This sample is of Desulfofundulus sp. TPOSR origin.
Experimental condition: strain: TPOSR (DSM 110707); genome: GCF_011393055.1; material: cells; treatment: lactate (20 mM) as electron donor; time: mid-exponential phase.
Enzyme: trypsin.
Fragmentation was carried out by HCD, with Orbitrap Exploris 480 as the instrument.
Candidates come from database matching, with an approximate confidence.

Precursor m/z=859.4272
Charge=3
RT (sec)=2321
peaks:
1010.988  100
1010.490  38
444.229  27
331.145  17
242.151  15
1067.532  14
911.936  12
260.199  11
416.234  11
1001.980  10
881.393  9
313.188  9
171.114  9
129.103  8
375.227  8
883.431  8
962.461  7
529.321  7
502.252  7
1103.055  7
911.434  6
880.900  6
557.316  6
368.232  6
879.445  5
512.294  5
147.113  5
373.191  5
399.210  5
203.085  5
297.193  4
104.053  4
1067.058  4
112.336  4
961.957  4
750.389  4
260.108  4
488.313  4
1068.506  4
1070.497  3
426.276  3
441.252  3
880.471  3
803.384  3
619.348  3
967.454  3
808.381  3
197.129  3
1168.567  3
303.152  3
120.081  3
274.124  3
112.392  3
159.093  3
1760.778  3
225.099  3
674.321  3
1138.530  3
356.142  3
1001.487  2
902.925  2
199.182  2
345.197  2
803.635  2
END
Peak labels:
mz,ion
1010.49,y8
444.23,b5
331.15,internal GAMA
242.15,b3
911.94,y16++ 13C
260.20,y2
416.23,a5
1001.98,y18-NH3++
171.11,b2
129.10,y1-H2O
375.23,y3
962.46,y17++ 13C
529.32,a6
911.43,y16++
557.32,b6
879.45,y7
147.11,y1
373.19,b4
104.05,imm(M)
961.96,y17++
750.39,y6
260.11,internal GAM
488.31,y4
619.35,y5
274.12,internal AMA
1138.53,y9
1001.49,y18-H2O++
902.93,y16-NH3++
345.20,a4
Suggested sequence: LGAMAIPTGPGNTEKQMEMMIDLK
Assignment confidence: 0.99
Modifications: none; Formula: C109H186N28O35S4; Theoretical neutral mass: 2575.2518 Da; Error: +3.1 ppm; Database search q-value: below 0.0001; Protein: Phenylacetate-coenzyme A ligase (SAMN02745219_00225, A0A1M6APC6); Position in protein: 154-177; Order not shown by the fragments: L1-G2, G9-K15